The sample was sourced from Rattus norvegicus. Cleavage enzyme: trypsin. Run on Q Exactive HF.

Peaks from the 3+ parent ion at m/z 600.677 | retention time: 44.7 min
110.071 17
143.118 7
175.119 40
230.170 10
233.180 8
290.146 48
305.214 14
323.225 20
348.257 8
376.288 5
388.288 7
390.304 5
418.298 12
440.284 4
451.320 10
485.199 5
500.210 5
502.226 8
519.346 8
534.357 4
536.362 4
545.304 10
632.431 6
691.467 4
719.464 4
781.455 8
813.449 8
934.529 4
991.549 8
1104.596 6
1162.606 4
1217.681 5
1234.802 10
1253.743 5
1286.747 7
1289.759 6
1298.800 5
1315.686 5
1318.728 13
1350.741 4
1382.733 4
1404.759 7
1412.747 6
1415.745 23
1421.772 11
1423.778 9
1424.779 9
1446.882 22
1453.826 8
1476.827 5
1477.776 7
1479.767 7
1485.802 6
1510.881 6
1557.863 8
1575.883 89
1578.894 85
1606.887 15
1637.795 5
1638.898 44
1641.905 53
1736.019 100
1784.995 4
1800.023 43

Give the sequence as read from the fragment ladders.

The precursor m/z of 600.677 at charge 3+ translates to a neutral mass of 1799.009 Da.

y-ion ladder, read starting at the C-terminus, from H2O plus a proton (19.018):
y1 175.119: +156.101 = R
y2 290.146: +115.027 = D
y4 502.226: +212.080 = maybe D + P; order not shown
y5 934.529: +432.303 = K(+304.21)
y? 1382.733: +448.204 = an unresolved gap
Intact peptide (MH+) less the final y ion: 417.28 = L/I with the terminal +304.21

b fragments, read from the N-terminus, starting with one proton (1.007):
b1 418.298: +417.291 = L/I with the terminal +304.21
b2 519.346: +101.048 = T
b3 632.431: +113.085 = L/I
b4 719.464: +87.033 = S
b6 1298.800: +579.336 = maybe K(+304.21) + M(+15.99); order not shown
b8 1510.881: +212.081 = maybe D + P; order not shown
What is left from the last b ion to MH+ less water: 271.12 = maybe D + R; order not shown

Across the two ladders, b 719.464 to the complement of y 934.529: 147.03 = M(+15.99)

From these steps alone: (+304.21)-LTLSM(+15.99)K(+304.21)<gap 212.081>DR. Each L may be isoleucine.

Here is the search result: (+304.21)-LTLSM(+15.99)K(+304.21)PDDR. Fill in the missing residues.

212.081 Da is PD, whose residues add up to 212.080.
The whole peptide comes to 1799.011 Da, against 1799.009 measured.

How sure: firm
Fragment ions: 175.12 (y1); 290.15 (y2); 502.23 (y4); 934.53 (y5); 1382.73 (y9); 418.30 (b1); 519.35 (b2); 632.43 (b3); 719.46 (b4); 1298.80 (b6); 1510.88 (b8); 485.20 (y4-NH3); 1104.60 (y7-CH4SO); 1217.68 (y8-CH4SO); 1318.73 (y9-CH4SO); 1234.80 (b6-CH4SO); 1446.88 (b8-CH4SO); 390.30 (a1); 691.47 (a4); 1800.02 (precursor); 305.21 (whole tag)